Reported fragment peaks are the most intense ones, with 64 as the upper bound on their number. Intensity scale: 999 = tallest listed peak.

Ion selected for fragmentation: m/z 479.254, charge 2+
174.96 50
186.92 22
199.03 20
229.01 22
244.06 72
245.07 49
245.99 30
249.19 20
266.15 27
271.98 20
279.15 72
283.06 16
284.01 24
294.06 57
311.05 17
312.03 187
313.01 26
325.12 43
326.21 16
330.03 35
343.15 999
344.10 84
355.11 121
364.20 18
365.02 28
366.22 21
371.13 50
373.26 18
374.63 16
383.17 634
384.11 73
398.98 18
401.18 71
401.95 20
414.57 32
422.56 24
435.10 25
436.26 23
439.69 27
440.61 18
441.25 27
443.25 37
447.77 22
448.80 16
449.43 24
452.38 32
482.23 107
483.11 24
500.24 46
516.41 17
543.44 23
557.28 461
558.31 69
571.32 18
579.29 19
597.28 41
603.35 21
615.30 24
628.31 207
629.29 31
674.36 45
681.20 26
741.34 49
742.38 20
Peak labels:
m/z 343.15: y3 +PAR
m/z 557.28: y5 +VD
m/z 628.31: y6 +A
m/z 741.34: y7 +L
m/z 330.03: b3 +ESL
m/z 401.18: b4 +A
m/z 500.24: b5 +V
m/z 615.30: b6 +D
m/z 325.12: y3-H2O
m/z 199.03: b2-H2O
m/z 312.03: b3-H2O
m/z 383.17: b4-H2O
m/z 482.23: b5-H2O
m/z 597.28: b6-H2O
m/z 384.11: b4-H2O 13C
m/z 483.11: b5-H2O 13C
m/z 558.31: y5 13C
m/z 629.29: y6 13C
m/z 742.38: y7 13C
Proposed peptide: ESLAVDPAR, probability 0.99
Backbone bonds with an ion: 5 of 8
Observed mass: 956.493 Da
Residues the ladder does not order: E1-S2, P7-R9

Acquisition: Organisms in this study: Triticum aestivum and [Pennisetum] glaucum subsp. monodii. Comparative physiological and proteomic study of drought stress responses in drought-tolerant and susceptible genotypes of pearl millet (843-22B, ICTP8203) and wheat (White Fife, TRI 5630). Roots, leaves and seeds were collected from well-watered control and drought-stressed plants with four biological replicates per condition to define stay-green and senescence proteome signatures. The digestion used trypsin. MS instrument: LTQ Orbitrap Elite | fragmentation: CID. The fragment scans are low resolution (about ±0.5 m/z).